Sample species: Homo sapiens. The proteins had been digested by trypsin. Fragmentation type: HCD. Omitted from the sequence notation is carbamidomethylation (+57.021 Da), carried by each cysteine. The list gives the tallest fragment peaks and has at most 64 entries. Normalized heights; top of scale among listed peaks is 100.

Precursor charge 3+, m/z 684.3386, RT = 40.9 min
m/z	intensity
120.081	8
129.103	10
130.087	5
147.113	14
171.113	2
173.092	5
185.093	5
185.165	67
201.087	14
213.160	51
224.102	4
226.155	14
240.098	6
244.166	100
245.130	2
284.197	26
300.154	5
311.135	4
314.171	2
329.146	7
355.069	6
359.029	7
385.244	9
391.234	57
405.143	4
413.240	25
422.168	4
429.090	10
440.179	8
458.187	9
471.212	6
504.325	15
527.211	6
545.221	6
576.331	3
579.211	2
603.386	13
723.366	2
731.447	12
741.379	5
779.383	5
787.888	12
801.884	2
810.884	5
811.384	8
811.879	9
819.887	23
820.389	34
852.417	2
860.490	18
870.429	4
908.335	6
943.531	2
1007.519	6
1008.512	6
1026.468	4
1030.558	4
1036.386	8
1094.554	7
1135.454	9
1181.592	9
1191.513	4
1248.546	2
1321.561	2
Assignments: F immonium 120.081 | y1-18 129.103 | y1-17 130.087 | y1 147.113 | VA internal 171.113 | AE-28 internal 173.092 | PS internal 185.093 | a2 185.165 | AE internal 201.087 | b2 213.160 | y2-18 226.155 | y2 244.166 | FP internal 245.130 | b3 284.197 | VAE internal 300.154 | PSGS internal 329.146 | a4 385.244 | y3 391.234 | M(+15.99)EQ internal 405.143 | b4 413.240 | PSGSE internal 458.187 | PSGSES internal 545.221 | y5 603.386 | b8-18 723.366 | y6 731.447 | b8 741.379 | y15-64^2+ 787.888 | y15-18^2+ 810.884 | y15-17^2+ 811.384 | y15-17^2+ isotope 811.879 | y15^2+ 819.887 | y15^2+ isotope 820.389 | b9-18 852.417 | y7 860.490 | b9 870.429 | y8-64 943.531 | y8 1007.519 | b11-18 1026.468 | y9-64 1030.558 | y9 1094.554 | y10 1181.592 | b12 1191.513
Best hit: LVAEPSGSESSM(+15.99)EQVLFPK
Chance of being right: 99%
Chemical formula: C89H143N21O32S; Calculated monoisotopic mass: 2049.9929 Da; Error: +0.5 ppm; Share of listed intensity explained: 83%; Organism: Homo sapiens; Stretches of unproven order: L1-V2, P5-S8, V15-L16